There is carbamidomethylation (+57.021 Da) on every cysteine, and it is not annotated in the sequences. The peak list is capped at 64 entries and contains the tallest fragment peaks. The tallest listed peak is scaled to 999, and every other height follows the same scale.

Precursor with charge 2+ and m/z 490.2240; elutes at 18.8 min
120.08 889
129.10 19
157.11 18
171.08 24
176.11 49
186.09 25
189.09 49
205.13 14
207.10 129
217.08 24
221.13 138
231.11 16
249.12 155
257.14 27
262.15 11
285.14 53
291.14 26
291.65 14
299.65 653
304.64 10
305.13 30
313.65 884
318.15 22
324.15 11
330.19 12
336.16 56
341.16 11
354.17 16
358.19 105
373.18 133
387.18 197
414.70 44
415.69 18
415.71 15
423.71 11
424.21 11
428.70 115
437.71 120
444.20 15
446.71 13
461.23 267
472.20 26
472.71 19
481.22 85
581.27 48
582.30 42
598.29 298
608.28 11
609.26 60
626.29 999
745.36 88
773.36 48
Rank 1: RSNMHFTS (95%)
Modifications: none; Share of listed intensity explained: 75%; Backbone bonds with an ion: 4 of 7; Residues whose order the peaks leave open: R1-N3, M4-H5
Peak annotations:
120.08  immonium F
189.09  y2-H2O
207.10  y2
221.13  internal FT-CO
231.11  internal FT-H2O
249.12  internal FT
257.14  internal HF-CO
285.14  internal HF
304.64  b5-H2O++
305.13  b5-NH3++
313.65  b5++
330.19  a3
336.16  y3-H2O
341.16  b3-NH3
354.17  y3
358.19  b3
387.18  b6++
428.70  b7-H2O++
437.71  b7++
472.20  b4-NH3
481.22  parent-H2O++
598.29  a5
608.28  b5-H2O
609.26  b5-NH3
626.29  b5
745.36  a6
773.36  b6

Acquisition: Cleavage enzyme: trypsin. Fragment spectra were generated by HCD and measured on Orbitrap Exploris 480.